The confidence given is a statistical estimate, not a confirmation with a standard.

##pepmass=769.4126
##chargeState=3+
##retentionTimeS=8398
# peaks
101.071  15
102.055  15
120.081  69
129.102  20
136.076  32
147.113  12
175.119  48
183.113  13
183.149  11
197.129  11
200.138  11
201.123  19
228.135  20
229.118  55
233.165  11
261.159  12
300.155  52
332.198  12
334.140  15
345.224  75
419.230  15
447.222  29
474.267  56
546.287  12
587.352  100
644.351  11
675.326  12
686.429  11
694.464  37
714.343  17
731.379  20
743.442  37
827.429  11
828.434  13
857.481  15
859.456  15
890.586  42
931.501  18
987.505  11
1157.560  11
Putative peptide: LDAFLVLEQLRC[+47.9847]NGVLEGIR
How sure: 80%
Observed mass: 2305.216 Da
Peak labels:
ion	m/z
y(1)	175.119
y(3)	345.224
y(4)	474.267
y(5)	587.352
y(7)	743.442
y(8)	857.481
b(2)	229.118
b(3)	300.155
b(4)	447.222
a(2)	201.123
a(4)	419.230
int. FL-28	233.165
int. FL	261.159
int. AFL	332.198
int. DAF	334.140
imm Q	101.071
imm E	102.055
imm F	120.081

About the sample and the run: Sample: Mus musculus. Sample conditions: genotype: wild type; material: bladder; extract: integral membrane fraction (carbonate-extracted); time: adult. Proteins were cut into peptides with trypsin.